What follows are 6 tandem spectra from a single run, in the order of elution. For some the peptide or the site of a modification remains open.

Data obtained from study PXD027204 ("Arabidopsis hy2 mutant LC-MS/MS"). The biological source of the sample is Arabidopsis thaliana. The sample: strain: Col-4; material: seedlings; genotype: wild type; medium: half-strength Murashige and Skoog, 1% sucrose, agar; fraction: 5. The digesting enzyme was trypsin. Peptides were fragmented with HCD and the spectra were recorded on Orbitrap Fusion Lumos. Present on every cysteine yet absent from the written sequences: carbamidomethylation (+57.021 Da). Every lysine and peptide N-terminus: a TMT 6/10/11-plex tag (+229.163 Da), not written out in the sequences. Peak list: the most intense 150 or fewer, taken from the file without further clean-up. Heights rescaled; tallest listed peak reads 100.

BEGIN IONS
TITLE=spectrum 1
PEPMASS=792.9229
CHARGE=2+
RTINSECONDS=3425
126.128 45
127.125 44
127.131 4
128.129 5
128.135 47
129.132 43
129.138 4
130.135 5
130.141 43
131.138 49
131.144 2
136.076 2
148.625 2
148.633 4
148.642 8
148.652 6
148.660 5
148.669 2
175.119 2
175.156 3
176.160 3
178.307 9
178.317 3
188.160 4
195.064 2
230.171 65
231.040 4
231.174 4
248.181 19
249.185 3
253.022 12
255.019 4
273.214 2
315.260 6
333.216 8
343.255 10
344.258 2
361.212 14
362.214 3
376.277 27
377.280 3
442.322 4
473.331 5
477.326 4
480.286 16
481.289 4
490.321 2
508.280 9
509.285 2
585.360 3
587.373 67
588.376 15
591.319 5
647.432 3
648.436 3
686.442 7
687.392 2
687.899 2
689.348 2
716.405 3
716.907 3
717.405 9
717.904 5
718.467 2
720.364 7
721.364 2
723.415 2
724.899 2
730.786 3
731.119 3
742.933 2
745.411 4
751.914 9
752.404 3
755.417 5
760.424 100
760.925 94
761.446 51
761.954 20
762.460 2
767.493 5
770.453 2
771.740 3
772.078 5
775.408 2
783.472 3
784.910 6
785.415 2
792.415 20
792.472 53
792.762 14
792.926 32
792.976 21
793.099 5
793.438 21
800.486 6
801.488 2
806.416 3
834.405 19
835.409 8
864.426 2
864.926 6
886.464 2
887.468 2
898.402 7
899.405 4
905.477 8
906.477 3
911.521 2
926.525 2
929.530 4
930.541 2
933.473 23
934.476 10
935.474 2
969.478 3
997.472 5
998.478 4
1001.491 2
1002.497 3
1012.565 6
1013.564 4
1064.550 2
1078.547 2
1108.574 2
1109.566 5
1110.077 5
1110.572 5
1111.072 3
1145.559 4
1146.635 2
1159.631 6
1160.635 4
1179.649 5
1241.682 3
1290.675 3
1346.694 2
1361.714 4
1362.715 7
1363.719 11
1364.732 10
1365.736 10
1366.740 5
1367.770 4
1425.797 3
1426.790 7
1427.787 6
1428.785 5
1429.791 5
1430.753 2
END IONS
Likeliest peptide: MFM(ox)ENVPNK with an M+1 precursor (confidence 0.99)
Matched intensity: 58%
Measured neutral mass: 1583.831 Da (M+1 peak)
Matched peaks:
376.277,y1+ +K
490.321,y2+ +N
587.373,y3+ +P
686.442,y4+ +V
800.486,y5+ +N
929.530,y6+ +E
361.212,b1+ +M
508.280,b2+ +F
898.402,b5+ +M(ox)EN
997.472,b6+ +V
911.521,y6-H2O+
1012.565,y7-CH4SO+
1159.631,y8-CH4SO+
591.319,b3-CH4SO+
720.364,b4-CH4SO+
834.405,b5-CH4SO+
933.473,b6-CH4SO+
333.216,a1+
480.286,a2+
969.478,a6+
760.424,precursor-CH4SO++
230.171,whole tag
126.128,tag reporter
127.125,tag reporter
127.131,tag reporter
128.129,tag reporter
128.135,tag reporter
129.132,tag reporter
129.138,tag reporter
130.135,tag reporter
130.141,tag reporter
131.138,tag reporter
131.144,tag reporter
231.174,whole tag 13C
362.214,b1+ 13C
377.280,y1+ 13C
481.289,a2+ 13C
509.285,b2+ 13C
588.376,y3+ 13C
721.364,b4-CH4SO+ 13C
760.925,precursor-CH4SO++ 13C
801.488,y5+ 13C
835.409,b5-CH4SO+ 13C
899.405,b5+ 13C
930.541,y6+ 13C
934.476,b6-CH4SO+ 13C
935.474,b6-CH4SO+ 13C2
998.478,b6+ 13C
1013.564,y7-CH4SO+ 13C
1160.635,y8-CH4SO+ 13C

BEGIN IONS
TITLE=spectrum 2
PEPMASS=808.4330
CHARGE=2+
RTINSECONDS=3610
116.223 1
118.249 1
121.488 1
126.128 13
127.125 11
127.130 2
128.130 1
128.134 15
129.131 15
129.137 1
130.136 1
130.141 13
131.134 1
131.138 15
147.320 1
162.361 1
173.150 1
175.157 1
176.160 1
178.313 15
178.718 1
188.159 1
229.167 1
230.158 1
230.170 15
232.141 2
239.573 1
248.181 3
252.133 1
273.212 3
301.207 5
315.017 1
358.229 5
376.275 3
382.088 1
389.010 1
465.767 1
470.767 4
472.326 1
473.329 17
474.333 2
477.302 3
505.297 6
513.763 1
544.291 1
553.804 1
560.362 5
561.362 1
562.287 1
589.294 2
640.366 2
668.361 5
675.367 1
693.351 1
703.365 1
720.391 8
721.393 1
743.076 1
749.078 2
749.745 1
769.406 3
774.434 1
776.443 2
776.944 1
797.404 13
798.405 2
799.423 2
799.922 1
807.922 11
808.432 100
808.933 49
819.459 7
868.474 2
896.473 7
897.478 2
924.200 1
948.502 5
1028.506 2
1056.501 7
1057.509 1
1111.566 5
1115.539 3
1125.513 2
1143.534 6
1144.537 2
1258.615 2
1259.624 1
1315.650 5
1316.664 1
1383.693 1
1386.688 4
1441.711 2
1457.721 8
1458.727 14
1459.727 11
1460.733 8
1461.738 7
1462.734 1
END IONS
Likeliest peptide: AGFYEVCSPK (confidence 0.99)
Matched intensity: 76%
Measured neutral mass: 1614.851 Da
Matched peaks:
376.275,y1+ +K
473.329,y2+ +P
560.362,y3+ +S
720.391,y4+ +C
819.459,y5+ +V
948.502,y6+ +E
1111.566,y7+ +Y
1315.650,y9+ +GF
301.207,b1+ +A
358.229,b2+ +G
505.297,b3+ +F
668.361,b4+ +Y
797.404,b5+ +E
896.473,b6+ +V
1056.501,b7+ +C
1143.534,b8+ +S
703.365,y4-NH3+
273.212,a1+
477.302,a3+
640.366,a4+
769.406,a5+
868.474,a6+
1028.506,a7+
1115.539,a8+
799.423,precursor-H2O++
808.432,precursor++
230.170,whole tag
126.128,tag reporter
127.125,tag reporter
127.130,tag reporter
128.130,tag reporter
128.134,tag reporter
129.131,tag reporter
129.137,tag reporter
130.136,tag reporter
130.141,tag reporter
131.134,tag reporter
131.138,tag reporter
474.333,y2+ 13C
561.362,y3+ 13C
721.393,y4+ 13C
798.405,b5+ 13C
799.922,precursor-H2O++ 13C
808.933,precursor++ 13C
897.478,b6+ 13C
1057.509,b7+ 13C
1144.537,b8+ 13C
1316.664,y9+ 13C

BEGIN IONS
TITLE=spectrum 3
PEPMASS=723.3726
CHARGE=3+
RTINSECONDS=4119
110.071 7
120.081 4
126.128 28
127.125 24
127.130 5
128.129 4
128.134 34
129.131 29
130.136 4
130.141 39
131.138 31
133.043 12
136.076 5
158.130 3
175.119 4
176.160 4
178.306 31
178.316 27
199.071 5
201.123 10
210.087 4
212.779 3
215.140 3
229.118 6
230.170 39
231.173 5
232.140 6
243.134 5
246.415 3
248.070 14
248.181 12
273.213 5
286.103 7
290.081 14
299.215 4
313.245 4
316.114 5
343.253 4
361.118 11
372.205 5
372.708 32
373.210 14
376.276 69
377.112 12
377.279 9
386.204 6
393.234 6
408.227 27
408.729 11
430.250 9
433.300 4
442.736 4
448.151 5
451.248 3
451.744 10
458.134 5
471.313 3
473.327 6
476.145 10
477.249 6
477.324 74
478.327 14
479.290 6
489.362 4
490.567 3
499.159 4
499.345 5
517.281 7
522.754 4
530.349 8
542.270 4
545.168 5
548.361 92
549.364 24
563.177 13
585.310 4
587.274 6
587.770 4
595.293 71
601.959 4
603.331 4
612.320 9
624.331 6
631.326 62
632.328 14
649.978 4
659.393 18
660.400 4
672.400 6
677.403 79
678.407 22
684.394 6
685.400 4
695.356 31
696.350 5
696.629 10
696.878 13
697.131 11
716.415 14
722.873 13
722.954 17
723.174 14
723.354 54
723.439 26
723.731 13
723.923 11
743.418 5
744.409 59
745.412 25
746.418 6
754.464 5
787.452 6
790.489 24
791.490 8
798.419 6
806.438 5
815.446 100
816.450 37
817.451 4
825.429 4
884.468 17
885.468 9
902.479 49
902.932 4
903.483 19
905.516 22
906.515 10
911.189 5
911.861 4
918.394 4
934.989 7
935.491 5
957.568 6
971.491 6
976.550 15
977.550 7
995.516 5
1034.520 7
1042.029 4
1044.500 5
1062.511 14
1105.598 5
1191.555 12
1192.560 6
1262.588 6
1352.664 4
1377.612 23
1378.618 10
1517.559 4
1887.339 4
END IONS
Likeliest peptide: AESNLASCEADLEATK with an M+1 precursor (confidence 0.99)
Matched intensity: 65%
Measured neutral mass: 2167.096 Da (M+1 peak)
Matched peaks:
376.276,y1+ +K
477.324,y2+ +T
548.361,y3+ +A
677.403,y4+ +E
790.489,y5+ +L
905.516,y6+ +D
976.550,y7+ +A
1105.598,y8+ +E
1352.664,y10+ +SC
430.250,b2+ +AE
517.281,b3+ +S
631.326,b4+ +N
744.409,b5+ +L
815.446,b6+ +A
902.479,b7+ +S
1062.511,b8+ +C
1191.555,b9+ +E
1262.588,b10+ +A
1377.612,b11+ +D
530.349,y3-H2O+
659.393,y4-H2O+
798.419,b6-NH3+
884.468,b7-H2O+
1044.500,b8-H2O+
273.213,a1+
603.331,a4+
716.415,a5+
787.452,a6+
1034.520,a8+
201.123,internal-DL-CO
215.140,internal-LE-CO
229.118,internal-DL
243.134,internal-LE
248.070,internal-SC
290.081,internal-CE
316.114,internal-EAD
361.118,internal-CEA
377.112,internal-SCE
386.204,internal-SNLA
448.151,internal-ASCE
476.145,internal-CEAD
133.043,imm(C(cam))
230.170,whole tag
126.128,tag reporter
127.125,tag reporter
127.130,tag reporter
128.129,tag reporter
128.134,tag reporter
129.131,tag reporter
130.136,tag reporter
130.141,tag reporter
131.138,tag reporter
231.173,whole tag 13C
377.279,y1+ 13C
478.327,y2+ 13C
549.364,y3+ 13C
632.328,b4+ 13C
660.400,y4-H2O+ 13C
678.407,y4+ 13C
745.412,b5+ 13C
746.418,b5+ 13C2
791.490,y5+ 13C
816.450,b6+ 13C
817.451,b6+ 13C2
885.468,b7-H2O+ 13C
903.483,b7+ 13C
906.515,y6+ 13C
977.550,y7+ 13C
1192.560,b9+ 13C
1378.618,b11+ 13C

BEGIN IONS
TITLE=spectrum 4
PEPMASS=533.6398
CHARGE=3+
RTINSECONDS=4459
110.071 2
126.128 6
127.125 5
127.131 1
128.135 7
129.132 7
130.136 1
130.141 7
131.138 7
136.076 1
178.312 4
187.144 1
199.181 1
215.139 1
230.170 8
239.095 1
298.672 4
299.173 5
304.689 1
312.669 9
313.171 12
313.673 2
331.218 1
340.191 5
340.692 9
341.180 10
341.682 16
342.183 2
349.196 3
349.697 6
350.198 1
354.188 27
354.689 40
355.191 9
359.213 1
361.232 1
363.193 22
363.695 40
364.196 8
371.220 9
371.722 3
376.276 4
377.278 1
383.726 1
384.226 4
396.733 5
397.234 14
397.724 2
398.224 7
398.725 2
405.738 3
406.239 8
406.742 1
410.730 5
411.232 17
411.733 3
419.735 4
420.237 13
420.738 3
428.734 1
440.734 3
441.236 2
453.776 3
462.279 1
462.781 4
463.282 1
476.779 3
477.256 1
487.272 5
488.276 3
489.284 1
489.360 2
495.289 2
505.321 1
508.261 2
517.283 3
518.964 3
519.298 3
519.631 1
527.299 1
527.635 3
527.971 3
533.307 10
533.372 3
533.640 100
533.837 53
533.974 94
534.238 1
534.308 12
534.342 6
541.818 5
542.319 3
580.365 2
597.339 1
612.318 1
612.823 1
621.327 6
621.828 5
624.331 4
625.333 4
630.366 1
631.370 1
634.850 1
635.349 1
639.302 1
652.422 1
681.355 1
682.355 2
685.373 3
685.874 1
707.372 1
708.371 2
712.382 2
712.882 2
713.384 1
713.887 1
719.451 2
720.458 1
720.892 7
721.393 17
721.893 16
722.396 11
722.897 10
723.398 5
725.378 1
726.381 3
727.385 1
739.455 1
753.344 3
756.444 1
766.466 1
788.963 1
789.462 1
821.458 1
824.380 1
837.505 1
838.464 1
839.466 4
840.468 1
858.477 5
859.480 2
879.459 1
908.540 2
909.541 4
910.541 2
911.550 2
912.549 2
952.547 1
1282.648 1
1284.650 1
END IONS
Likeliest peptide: TGELIDTIEK plus a sodium ion in place of a proton (+21.982 Da), site not determined (confidence 0.40)
Measured neutral mass: 1597.898 Da
Matched peaks:
376.276,y1+ +K
505.321,y2+ +E
719.451,y4+ +TI
428.734,y5++ +D(na)
541.818,y7++ +LI
634.850,y9++ +GE
331.218,b1+ +T
517.283,b3+ +GE
630.366,b4+ +L
597.339,y8-H2O++
527.635,precursor-H2O+++
533.640,precursor+++
230.170,whole tag
126.128,tag reporter
127.125,tag reporter
127.131,tag reporter
128.135,tag reporter
129.132,tag reporter
130.136,tag reporter
130.141,tag reporter
131.138,tag reporter
377.278,y1+ 13C
527.971,precursor-H2O+++ 13C
533.974,precursor+++ 13C
534.308,precursor+++ 13C2
542.319,y7++ 13C
635.349,y9++ 13C
720.458,y4+ 13C

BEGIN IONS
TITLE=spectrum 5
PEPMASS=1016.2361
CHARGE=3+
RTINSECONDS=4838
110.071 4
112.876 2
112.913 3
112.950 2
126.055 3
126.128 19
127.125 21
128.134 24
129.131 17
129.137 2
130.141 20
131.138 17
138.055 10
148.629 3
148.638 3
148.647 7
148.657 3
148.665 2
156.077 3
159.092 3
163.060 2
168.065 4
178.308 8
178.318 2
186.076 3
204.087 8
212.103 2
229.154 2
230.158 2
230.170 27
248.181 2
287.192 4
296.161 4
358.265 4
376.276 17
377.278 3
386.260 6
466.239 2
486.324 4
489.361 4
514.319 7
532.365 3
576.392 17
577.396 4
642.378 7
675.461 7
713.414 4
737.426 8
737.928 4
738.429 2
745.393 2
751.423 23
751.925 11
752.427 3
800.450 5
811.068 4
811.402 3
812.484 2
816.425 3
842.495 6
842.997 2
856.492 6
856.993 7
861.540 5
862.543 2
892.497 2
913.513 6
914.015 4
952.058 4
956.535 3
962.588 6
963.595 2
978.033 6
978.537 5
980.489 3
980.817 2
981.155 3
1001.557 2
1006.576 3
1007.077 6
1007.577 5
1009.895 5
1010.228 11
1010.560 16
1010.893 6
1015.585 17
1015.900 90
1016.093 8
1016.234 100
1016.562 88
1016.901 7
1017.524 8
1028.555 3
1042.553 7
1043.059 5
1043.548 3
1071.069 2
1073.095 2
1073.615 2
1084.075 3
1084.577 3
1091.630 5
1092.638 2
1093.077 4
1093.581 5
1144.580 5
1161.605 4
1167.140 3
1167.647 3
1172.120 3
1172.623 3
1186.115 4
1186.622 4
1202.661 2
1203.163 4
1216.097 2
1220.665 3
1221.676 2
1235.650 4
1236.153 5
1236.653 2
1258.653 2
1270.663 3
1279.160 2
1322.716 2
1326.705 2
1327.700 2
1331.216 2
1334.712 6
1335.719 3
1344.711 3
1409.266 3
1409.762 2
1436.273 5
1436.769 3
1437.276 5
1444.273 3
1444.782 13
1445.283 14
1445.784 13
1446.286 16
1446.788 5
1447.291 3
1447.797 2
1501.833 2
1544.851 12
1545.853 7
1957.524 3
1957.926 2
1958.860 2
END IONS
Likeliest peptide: GVQQASTDQKPINEETWVSLK with an M+1 precursor (confidence 0.99)
Matched intensity: 72%
Measured neutral mass: 3045.686 Da (M+1 peak)
Matched peaks:
376.276,y1+ +K
489.361,y2+ +L
576.392,y3+ +S
675.461,y4+ +V
861.540,y5+ +W
962.588,y6+ +T
1091.630,y7+ +E
1220.665,y8+ +E
1334.712,y9+ +N
1544.851,y11+ +PI
1073.095,y14++ +DQK
1167.140,y16++ +ST
1202.661,y17++ +A
287.192,b1+ +G
386.260,b2+ +V
514.319,b3+ +Q
642.378,b4+ +Q
713.414,b5+ +A
800.450,b6+ +S
1144.580,b9+ +TDQ
1501.833,b10+ +K
751.423,b10++
856.492,b12++ +PI
913.513,b13++ +N
978.033,b14++ +E
1042.553,b15++ +E
1093.077,b16++ +T
1186.115,b17++ +W
1235.650,b18++ +V
1279.160,b19++ +S
1073.615,y7-H2O+
1006.576,y13-H2O++
1007.077,y13-NH3++
1084.075,b16-H2O++
1270.663,b19-NH3++
1326.705,b20-H2O++
358.265,a2+
486.324,a3+
1009.895,precursor-H2O+++
1010.228,precursor-NH3+++
1015.900,precursor+++
159.092,imm(W)
230.170,whole tag
126.128,tag reporter
127.125,tag reporter
128.134,tag reporter
129.131,tag reporter
129.137,tag reporter
130.141,tag reporter
131.138,tag reporter
377.278,y1+ 13C
577.396,y3+ 13C
751.925,b10++ 13C
752.427,b10++ 13C2
856.993,b12++ 13C
862.543,y5+ 13C
914.015,b13++ 13C
963.595,y6+ 13C
978.537,b14++ 13C
1007.577,y13-NH3++ 13C
1010.560,precursor-NH3+++ 13C
1010.893,precursor-NH3+++ 13C2
1016.234,precursor+++ 13C
1016.562,precursor+++ 13C2
1016.901,precursor+++ 13C3
1043.059,b15++ 13C
1084.577,b16-H2O++ 13C
1092.638,y7+ 13C
1093.581,b16++ 13C
1167.647,y16++ 13C
1186.622,b17++ 13C
1203.163,y17++ 13C
1221.676,y8+ 13C
1236.153,b18++ 13C
1236.653,b18++ 13C2
1335.719,y9+ 13C
1545.853,y11+ 13C

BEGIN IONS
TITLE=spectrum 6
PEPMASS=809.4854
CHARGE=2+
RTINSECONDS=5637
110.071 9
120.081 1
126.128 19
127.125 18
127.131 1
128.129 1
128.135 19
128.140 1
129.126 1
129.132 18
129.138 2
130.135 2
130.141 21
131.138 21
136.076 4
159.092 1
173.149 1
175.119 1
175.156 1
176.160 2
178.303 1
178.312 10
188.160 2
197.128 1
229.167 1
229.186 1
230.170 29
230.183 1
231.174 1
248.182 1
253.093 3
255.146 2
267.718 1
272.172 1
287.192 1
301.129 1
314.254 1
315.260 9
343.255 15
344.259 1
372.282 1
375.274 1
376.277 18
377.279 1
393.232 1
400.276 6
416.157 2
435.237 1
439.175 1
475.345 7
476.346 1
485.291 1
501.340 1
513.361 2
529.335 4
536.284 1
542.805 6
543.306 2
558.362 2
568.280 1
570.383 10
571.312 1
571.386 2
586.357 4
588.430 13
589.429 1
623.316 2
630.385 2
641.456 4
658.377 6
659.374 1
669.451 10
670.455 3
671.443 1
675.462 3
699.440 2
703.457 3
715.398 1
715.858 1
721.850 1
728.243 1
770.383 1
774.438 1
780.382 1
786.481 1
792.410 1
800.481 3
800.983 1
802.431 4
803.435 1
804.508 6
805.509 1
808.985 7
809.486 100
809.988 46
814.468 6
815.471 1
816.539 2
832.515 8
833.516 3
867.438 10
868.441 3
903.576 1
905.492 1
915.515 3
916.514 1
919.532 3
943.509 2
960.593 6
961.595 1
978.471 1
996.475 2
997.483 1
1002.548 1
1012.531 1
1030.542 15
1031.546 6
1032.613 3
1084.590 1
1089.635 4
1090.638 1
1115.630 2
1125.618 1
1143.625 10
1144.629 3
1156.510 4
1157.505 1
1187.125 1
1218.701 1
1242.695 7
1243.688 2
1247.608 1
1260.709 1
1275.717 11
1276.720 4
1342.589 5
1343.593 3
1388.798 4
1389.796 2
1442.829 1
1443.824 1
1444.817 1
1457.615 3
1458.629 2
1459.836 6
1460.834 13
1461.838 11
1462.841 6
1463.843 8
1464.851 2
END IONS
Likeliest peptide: LGWIDESIVK (confidence 0.99)
Matched intensity: 65%
Measured neutral mass: 1616.956 Da
Matched peaks:
376.277,y1+ +K
475.345,y2+ +V
588.430,y3+ +I
675.462,y4+ +S
804.508,y5+ +E
919.532,y6+ +D
1032.613,y7+ +I
1218.701,y8+ +W
1275.717,y9+ +G
343.255,b1+ +L
400.276,b2+ +G
586.357,b3+ +W
699.440,b4+ +I
814.468,b5+ +D
943.509,b6+ +E
1030.542,b7+ +S
1143.625,b8+ +I
1242.695,b9+ +V
1012.531,b7-H2O+
1125.618,b8-H2O+
315.260,a1+
372.282,a2+
558.362,a3+
671.443,a4+
1002.548,a7+
1115.630,a8+
800.481,precursor-H2O++
809.486,precursor++
159.092,imm(W)
230.170,whole tag
126.128,tag reporter
127.125,tag reporter
127.131,tag reporter
128.129,tag reporter
128.135,tag reporter
128.140,tag reporter
129.126,tag reporter
129.132,tag reporter
129.138,tag reporter
130.135,tag reporter
130.141,tag reporter
131.138,tag reporter
231.174,whole tag 13C
344.259,b1+ 13C
377.279,y1+ 13C
476.346,y2+ 13C
589.429,y3+ 13C
800.983,precursor-H2O++ 13C
805.509,y5+ 13C
809.988,precursor++ 13C
815.471,b5+ 13C
1031.546,b7+ 13C
1144.629,b8+ 13C
1243.688,b9+ 13C
1276.720,y9+ 13C
Further peaks fit a co-eluting peptide: LWEGSIDLVK (2+), giving b2+ 529.335, b3+ 658.377, y4+ 703.457, b4+ 715.398, b5+ 802.431, y5+ 816.539, y6+ 903.576, b6+ 915.515, y7+ 960.593, y8+ 1089.635